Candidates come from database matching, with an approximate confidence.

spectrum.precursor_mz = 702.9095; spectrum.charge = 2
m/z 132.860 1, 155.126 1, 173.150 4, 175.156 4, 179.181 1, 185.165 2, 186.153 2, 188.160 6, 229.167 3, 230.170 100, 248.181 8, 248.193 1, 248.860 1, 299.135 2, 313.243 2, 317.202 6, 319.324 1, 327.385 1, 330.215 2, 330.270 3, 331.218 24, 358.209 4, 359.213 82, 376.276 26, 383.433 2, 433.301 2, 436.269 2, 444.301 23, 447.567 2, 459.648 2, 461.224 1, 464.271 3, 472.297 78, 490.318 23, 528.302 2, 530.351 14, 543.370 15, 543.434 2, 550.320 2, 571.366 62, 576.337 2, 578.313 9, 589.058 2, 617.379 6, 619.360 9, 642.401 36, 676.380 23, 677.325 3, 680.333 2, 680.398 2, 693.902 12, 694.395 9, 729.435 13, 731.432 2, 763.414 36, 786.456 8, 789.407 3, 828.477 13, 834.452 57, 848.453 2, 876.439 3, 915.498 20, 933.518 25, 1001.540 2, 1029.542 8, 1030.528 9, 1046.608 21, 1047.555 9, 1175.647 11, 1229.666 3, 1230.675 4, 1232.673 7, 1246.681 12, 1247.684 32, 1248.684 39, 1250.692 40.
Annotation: {"230.170": "tag ion", "359.213": "b1", "472.297": "b2", "571.366": "b3", "834.452": "y6", "763.414": "y5", "642.401": "b4", "376.276": "y1", "933.518": "y7", "331.218": "a1", "444.301": "a2", "676.380": "y4", "490.318": "y2", "1046.608": "y8", "915.498": "b7", "543.370": "a3", "729.435": "b5", "693.902": "prec-H2O++", "694.395": "prec-NH3++", "619.360": "y3", "1029.542": "b8", "786.456": "b6", "1001.540": "a8"}
Potential peptides: {"(+229.16)-ELVASGENK(+229.16)": "99%"}
Mods: a TMT 6/10/11-plex tag on the N-terminus and a TMT 6/10/11-plex tag on K9 | Formula: C55[13C]8H107N13[15N]2O20 | Calculated mass: 1403.8026 Da | Intensity explained: 70% | Cleavages seen: 8 of 8 | Protein's organism: Homo sapiens | Order not shown by the fragments: none

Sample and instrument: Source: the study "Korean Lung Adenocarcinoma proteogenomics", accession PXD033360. Organism: Homo sapiens. Conditions of this sample: material: lung tissue; clinical group: never-smoker lung adenocarcinoma without EGFR or ALK alteration; extract: tryptic peptides, high-pH reversed-phase fraction, global proteome; fraction: 9. The proteins underwent trypsin digestion. Data were collected with HCD fragmentation on Q Exactive.